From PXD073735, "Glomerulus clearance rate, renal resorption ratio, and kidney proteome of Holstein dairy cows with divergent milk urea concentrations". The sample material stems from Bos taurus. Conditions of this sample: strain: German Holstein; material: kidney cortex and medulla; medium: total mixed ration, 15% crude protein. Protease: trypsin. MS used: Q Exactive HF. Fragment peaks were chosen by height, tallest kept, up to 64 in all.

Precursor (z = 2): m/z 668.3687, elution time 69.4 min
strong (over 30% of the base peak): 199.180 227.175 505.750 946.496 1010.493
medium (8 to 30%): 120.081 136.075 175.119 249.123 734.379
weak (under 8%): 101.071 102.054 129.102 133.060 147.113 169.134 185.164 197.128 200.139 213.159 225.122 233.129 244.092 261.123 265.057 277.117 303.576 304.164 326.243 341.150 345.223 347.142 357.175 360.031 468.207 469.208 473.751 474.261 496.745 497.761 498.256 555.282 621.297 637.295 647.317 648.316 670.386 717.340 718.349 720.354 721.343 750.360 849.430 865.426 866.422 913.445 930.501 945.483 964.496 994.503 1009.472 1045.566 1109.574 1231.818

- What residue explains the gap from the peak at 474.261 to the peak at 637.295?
  Gap: 163.034 | Match: methionine (M) with dioxidation | Residue mass: 163.030

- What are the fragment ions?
  b2 (227.175) | a2 (199.180) | y8 (1010.493) | y8++ (505.750) | y1 (175.119) | immonium Y (136.075) | y7 (913.445) | internal-VP (197.128) | b3 (326.243) | y9++ (555.282) | y3 (345.223) | y9 (1109.574) | y4 (474.261) | internal-LV-CO (185.164) | y8-H2O++ (496.745) | internal-PY (261.123) | internal-PY-CO (233.129) | internal-LV (213.159) | y5 (637.295) | internal-VP-CO (169.134) | immonium E (102.054)

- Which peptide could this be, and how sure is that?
  LLVPYLM(+31.99)EAVR
P(correct): 0.90
Not ruled out: none

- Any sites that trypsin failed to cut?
  Count: 0.

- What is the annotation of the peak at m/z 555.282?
  The peak at m/z 555.282 comes from y9++, that is, the last 9 residues (VPYLMEAVR), charge 2+.

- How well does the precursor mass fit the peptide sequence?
  The calculated value is m/z 668.3707, and the resulting error is -3.0 ppm.

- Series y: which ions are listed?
  y1, y3, y4, y5, y7, y8 and y9.